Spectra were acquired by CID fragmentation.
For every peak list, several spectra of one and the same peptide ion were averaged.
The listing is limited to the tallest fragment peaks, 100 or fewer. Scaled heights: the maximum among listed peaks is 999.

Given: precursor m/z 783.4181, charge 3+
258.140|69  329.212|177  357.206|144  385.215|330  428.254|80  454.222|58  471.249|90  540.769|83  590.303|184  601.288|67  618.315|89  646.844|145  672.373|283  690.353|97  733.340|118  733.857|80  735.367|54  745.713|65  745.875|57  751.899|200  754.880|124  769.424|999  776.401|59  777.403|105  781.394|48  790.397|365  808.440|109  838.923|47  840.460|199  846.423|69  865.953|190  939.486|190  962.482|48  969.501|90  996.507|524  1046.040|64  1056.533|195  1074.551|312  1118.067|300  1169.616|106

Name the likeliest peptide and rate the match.
ISGVNFDLPHVISEAPPFPGVR
How sure: secure, 99%
Next best: none close

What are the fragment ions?
b3 = 258.140 | a4 = 329.212 | b4 = 357.206 | y7(2+) = 385.215 | y4 = 428.254 | b5-17 = 454.222 | b5 = 471.249 | b10(2+) = 540.769 | b11(2+) = 590.303 | b6-17 = 601.288 | b6 = 618.315 | b12(2+) = 646.844 | y6 = 672.373 | b13(2+) = 690.353 | b7 = 733.340 | y21(3+) = 745.713 | b14-18(2+) = 745.875 | y14(2+) = 751.899 | b14(2+) = 754.880 | y7 = 769.424 | precursor-18(3+) = 777.403 | b15-18(2+) = 781.394 | b15(2+) = 790.397 | y15(2+) = 808.440 | b16(2+) = 838.923 | y8 = 840.460 | b8 = 846.423 | y16(2+) = 865.953 | y17(2+) = 939.486 | y9 = 969.501 | y18(2+) = 996.507 | y19(2+) = 1046.040 | y10 = 1056.533 | y20(2+) = 1074.551 | y21(2+) = 1118.067 | y11 = 1169.616